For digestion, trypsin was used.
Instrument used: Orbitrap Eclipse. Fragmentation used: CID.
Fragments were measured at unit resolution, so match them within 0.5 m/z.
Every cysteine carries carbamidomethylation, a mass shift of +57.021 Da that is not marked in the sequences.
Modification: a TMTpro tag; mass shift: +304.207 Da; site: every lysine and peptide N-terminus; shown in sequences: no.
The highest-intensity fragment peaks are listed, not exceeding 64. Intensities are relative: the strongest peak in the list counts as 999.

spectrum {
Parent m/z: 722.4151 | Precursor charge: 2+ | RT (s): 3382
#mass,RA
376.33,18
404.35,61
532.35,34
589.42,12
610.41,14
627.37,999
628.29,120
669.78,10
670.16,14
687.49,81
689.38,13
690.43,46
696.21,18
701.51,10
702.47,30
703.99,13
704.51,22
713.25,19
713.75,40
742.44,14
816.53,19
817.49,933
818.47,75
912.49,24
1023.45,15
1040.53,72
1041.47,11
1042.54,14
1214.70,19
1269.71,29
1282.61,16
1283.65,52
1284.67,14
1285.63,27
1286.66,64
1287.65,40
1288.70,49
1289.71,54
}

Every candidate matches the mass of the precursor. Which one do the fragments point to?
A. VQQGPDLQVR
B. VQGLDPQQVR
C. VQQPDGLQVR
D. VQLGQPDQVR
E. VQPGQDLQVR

VQGLDPQQVR, option B.

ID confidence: 0.99
Ion assignments: {"627.37": "y5", "912.49": "y8", "1040.53": "y9", "404.35": "b1", "532.35": "b2", "589.42": "b3", "702.47": "b4", "817.49": "b5", "1269.71": "b9", "376.33": "a1", "628.29": "y5 13C", "818.47": "b5 13C", "1041.47": "y9 13C"}